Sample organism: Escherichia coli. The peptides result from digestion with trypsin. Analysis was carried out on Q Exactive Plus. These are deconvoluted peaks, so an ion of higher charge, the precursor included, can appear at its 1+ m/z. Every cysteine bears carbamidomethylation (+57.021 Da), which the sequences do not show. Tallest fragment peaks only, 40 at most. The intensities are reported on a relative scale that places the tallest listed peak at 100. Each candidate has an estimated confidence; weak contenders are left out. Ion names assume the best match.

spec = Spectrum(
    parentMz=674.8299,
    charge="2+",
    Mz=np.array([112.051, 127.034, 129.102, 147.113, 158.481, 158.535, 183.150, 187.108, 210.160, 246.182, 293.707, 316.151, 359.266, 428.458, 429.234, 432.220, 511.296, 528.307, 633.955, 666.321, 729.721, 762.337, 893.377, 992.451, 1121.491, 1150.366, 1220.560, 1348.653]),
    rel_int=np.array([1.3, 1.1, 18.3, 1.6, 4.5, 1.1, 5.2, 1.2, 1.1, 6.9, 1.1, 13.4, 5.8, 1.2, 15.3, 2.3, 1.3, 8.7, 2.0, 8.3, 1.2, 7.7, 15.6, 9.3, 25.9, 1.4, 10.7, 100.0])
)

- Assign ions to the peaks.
  210.16 = b_2-H2O, 432.22 = y_4, 666.32 = parent-NH3++, 762.34 = y_7, 893.38 = y_8, 992.45 = y_9, 1121.49 = y_10, 1220.56 = y_11, 1348.65 = parent

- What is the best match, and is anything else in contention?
  KVEVMNTDAEGR, secure, 99%

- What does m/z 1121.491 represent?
  mz=1121.491; ion=y_10; description=the last 10 residues (EVMNTDAEGR), charge 1+

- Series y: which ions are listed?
  y4, y7, y8, y9, y10 and y11.

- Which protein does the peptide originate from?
  Peptidase B (pepB, P58473), residues 270 to 281.

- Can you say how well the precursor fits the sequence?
  m/z calculated: 674.8299. Resulting error: 0.0 ppm.